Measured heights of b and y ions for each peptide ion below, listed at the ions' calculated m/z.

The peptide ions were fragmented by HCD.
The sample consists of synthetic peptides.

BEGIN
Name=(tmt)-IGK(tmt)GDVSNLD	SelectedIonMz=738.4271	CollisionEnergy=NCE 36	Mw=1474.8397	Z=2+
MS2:
(247.129 0.03) = y2
(343.254 0.13) = b1
(400.276 0.02) = b2
(465.295 1.00) = b5^2
(514.829 0.14) = b6^2
(558.345 0.15) = b7^2
(615.366 0.72) = b8^2
(671.908 0.16) = b9^2
(929.582 0.06) = b5
(1028.651 0.02) = b6
(1133.600 0.08) = y9
(1229.725 0.02) = b8
END

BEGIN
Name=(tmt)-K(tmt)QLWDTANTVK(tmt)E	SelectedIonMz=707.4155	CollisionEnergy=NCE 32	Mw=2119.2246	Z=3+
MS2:
(294.218 0.06) = b1^2
(358.247 0.16) = b2^2
(414.789 0.26) = b3^2
(505.318 0.27) = y2
(507.829 0.15) = b4^2
(565.342 0.89) = b5^2
(587.428 0.05) = b1
(604.387 0.14) = y3
(615.866 1.00) = b6^2
(651.385 0.17) = b7^2
(705.434 0.13) = y4
(708.406 0.66) = b8^2
(715.487 0.05) = b2
(758.930 0.12) = b9^2
(808.464 0.03) = b10^2
(819.477 0.17) = y5
(828.571 0.04) = b3
(890.514 0.10) = y6
(991.562 0.17) = y7
(1014.650 0.02) = b4
(1106.589 0.07) = y8
(1129.677 0.05) = b5
(1230.725 0.03) = b6
(1292.668 0.04) = y9
(1405.752 0.01) = y10
END

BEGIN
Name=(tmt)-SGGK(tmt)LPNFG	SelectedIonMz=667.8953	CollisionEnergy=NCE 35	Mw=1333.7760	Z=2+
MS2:
(223.108 0.03) = y2
(317.202 0.20) = b1
(337.151 0.04) = y3
(374.224 0.06) = b2
(394.755 0.28) = b4^2
(431.245 0.03) = b3
(434.203 0.21) = y4
(451.297 0.90) = b5^2
(499.824 0.06) = b6^2
(547.287 0.05) = y5
(556.845 1.00) = b7^2
(630.379 0.37) = b8^2
(788.503 0.18) = b4
(901.587 0.16) = b5
(904.545 0.02) = y6
(961.567 0.04) = y7
(1018.588 0.11) = y8
END

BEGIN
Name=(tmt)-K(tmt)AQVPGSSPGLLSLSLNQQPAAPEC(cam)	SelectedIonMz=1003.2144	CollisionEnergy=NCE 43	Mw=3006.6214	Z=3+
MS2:
(179.048 0.61) = y1
(308.091 0.15) = y2
(329.736 0.03) = b2^2
(393.766 0.23) = b3^2
(405.144 1.00) = y3
(443.300 0.25) = b4^2
(476.181 0.15) = y4
(520.337 0.10) = b6^2
(563.853 0.22) = b7^2
(587.428 0.40) = b1
(607.369 0.42) = b8^2
(644.271 0.09) = y6
(658.465 0.22) = b2
(684.406 0.93) = b10^2
(740.948 0.40) = b11^2
(786.524 0.85) = b3
(797.490 0.11) = b12^2
(841.006 0.10) = b13^2
(885.592 0.72) = b4
(941.064 0.04) = b15^2
(1039.666 0.04) = b6
(1126.698 0.11) = b7
(1213.730 0.19) = b8
(1480.889 0.04) = b11
END

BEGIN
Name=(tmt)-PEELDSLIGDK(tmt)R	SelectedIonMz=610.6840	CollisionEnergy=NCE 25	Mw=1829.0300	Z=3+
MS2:
(175.119 0.05) = y1
(266.692 1.00) = y2^2
(324.206 0.02) = y3^2
(352.716 0.02) = y4^2
(456.266 0.05) = b2
(509.316 0.70) = y7^2
(532.377 0.02) = y2
(585.308 0.06) = b3
(623.372 0.06) = y9^2
(687.893 0.06) = y10^2
(698.392 0.02) = b4
(704.425 0.02) = y4
(813.419 0.34) = b5
(828.466 0.11) = b11^2
(900.451 0.06) = b6
(1013.535 0.07) = b7
(1126.619 0.03) = b8
(1298.668 0.31) = b10
END

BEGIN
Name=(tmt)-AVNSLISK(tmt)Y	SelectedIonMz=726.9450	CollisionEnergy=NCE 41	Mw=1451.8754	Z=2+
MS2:
(301.207 1.00) = b1
(400.276 0.44) = b2
(514.319 0.53) = b3
(539.339 0.25) = y2
(601.351 0.95) = b4
(626.371 0.73) = y3
(636.408 0.04) = b8^2
(714.435 0.84) = b5
(739.455 0.34) = y4
(827.519 0.44) = b6
(852.539 0.13) = y5
(914.551 0.17) = b7
(939.571 0.18) = y6
(1053.614 0.19) = y7
(1152.683 0.11) = y8
END

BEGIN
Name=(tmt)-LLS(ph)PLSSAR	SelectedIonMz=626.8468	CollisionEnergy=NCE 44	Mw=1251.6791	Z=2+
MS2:
(175.119 0.87) = y1
(246.156 0.13) = y2
(333.188 0.14) = y3
(343.254 1.00) = b1
(420.220 0.19) = y4
(456.338 0.33) = b2
(533.304 0.04) = y5
(630.357 0.56) = y6
END

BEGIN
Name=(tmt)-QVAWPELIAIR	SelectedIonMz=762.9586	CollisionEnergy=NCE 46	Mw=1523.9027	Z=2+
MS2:
(175.119 0.63) = y1
(288.203 0.08) = y2
(358.229 1.00) = b1
(359.240 0.15) = y3
(457.297 0.58) = b2
(472.324 0.06) = y4
(528.334 0.86) = b3
(585.408 0.20) = y5
(714.414 0.50) = b4
(811.504 0.23) = y7
(940.509 0.24) = b6
(997.583 0.07) = y8
(1053.593 0.03) = b7
(1068.620 0.09) = y9
(1167.688 0.06) = y10
END

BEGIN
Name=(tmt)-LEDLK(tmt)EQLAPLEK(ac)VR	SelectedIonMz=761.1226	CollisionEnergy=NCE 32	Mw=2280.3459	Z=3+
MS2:
(175.119 0.15) = y1
(274.187 0.03) = y2
(343.254 0.10) = b1
(392.240 0.05) = y6^2
(444.293 0.12) = y3
(472.297 0.06) = b2
(529.337 0.13) = b5^2
(573.336 0.03) = y4
(587.324 0.55) = b3
(593.858 0.25) = b6^2
(657.887 0.40) = b7^2
(714.429 0.56) = b8^2
(749.948 1.00) = b9^2
(783.472 0.52) = y6
(791.480 0.08) = y11^2
(848.022 0.80) = y12^2
(854.509 0.27) = y7
(855.016 0.11) = b11^2
(905.535 0.17) = y13^2
(919.537 0.21) = b12^2
(967.594 0.13) = y8
(970.057 0.14) = y14^2
(1004.590 0.10) = b13^2
(1054.124 0.18) = b14^2
(1095.652 0.10) = y9
(1224.695 0.05) = y10
END

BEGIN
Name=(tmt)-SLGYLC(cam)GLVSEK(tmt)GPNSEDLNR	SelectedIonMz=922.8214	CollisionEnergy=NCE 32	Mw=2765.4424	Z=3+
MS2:
(175.119 0.89) = y1
(289.162 0.11) = y2
(317.202 0.53) = b1
(402.246 1.00) = y3
(430.286 0.26) = b2
(487.308 0.47) = b3
(517.273 0.32) = y4
(650.371 0.68) = b4
(679.865 0.32) = y10^2
(733.348 0.11) = y6
(763.455 0.47) = b5
(787.902 0.21) = y12^2
(837.436 0.21) = y13^2
(883.500 0.26) = b12^2
(912.010 0.16) = b13^2
(944.443 0.32) = y8
(980.507 0.47) = b7
(1001.465 0.42) = y9
(1002.505 0.21) = y16^2
(1059.047 0.16) = y17^2
(1093.591 0.42) = b8
(1125.596 0.11) = b17^2
(1140.578 0.16) = y18^2
(1169.089 0.21) = y19^2
(1183.109 0.37) = b18^2
(1192.660 0.16) = b9
(1225.631 0.21) = y20^2
(1279.692 0.16) = b10
(1296.673 0.32) = b20^2
(1408.734 0.21) = b11
(1574.797 0.21) = y12
(1673.866 0.16) = y13
END

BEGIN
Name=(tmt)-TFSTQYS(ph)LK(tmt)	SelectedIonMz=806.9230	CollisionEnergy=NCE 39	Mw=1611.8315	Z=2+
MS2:
(331.218 0.75) = b1
(376.276 1.00) = y1
(478.286 0.42) = b2
(489.360 0.35) = y2
(565.318 0.39) = b3
(666.366 0.31) = b4
(794.425 0.45) = b5
(957.488 0.16) = b6
END